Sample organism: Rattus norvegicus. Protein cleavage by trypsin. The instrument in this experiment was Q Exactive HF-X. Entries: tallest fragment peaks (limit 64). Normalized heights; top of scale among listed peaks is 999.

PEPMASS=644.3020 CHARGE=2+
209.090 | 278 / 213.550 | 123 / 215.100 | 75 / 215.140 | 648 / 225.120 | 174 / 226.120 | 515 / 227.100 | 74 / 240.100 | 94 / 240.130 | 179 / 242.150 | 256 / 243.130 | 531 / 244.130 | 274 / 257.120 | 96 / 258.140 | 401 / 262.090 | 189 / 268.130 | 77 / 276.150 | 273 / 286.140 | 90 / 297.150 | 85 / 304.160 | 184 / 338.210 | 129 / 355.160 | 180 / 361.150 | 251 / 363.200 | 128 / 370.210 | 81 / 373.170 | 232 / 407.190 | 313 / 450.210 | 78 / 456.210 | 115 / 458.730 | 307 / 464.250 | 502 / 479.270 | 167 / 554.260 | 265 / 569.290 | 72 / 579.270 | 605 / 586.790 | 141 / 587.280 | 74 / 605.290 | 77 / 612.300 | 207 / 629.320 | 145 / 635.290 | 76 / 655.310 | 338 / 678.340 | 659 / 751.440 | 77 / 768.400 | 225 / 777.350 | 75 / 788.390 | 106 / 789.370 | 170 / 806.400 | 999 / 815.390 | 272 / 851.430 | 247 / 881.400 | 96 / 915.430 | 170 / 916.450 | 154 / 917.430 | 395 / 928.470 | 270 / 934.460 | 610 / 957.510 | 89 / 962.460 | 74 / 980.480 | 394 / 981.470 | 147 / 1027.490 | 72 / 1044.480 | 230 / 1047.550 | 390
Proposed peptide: DKEM(ox)LTFMEK (prob. 0.99)
Modified residues: oxidation on M4
Formula: C55H90N12O19S2
Calculated monoisotopic mass: 1286.5887 Da
Mass error: +0.6 ppm
Matched intensity: 30%
Bond coverage: 8 of 9
Residues the ladder does not order: E9-K10
Matched peaks: 226.12: b2-H2O | 227.10: b2-NH3 | 244.13: b2 | 258.14: y2-H2O | 276.15: y2 | 355.16: b3-H2O | 373.17: b3 | 407.19: y3 | 456.21: b4-CH4SO | 554.26: y4 | 569.29: b5-CH4SO | 586.79: y9(2+) | 612.30: parent-CH4SO(2+) | 635.29: parent-H2O(2+) | 655.31: y5 | 768.40: y6 | 851.43: y7-CH4SO | 881.40: b7 | 915.43: y7 | 1044.48: y8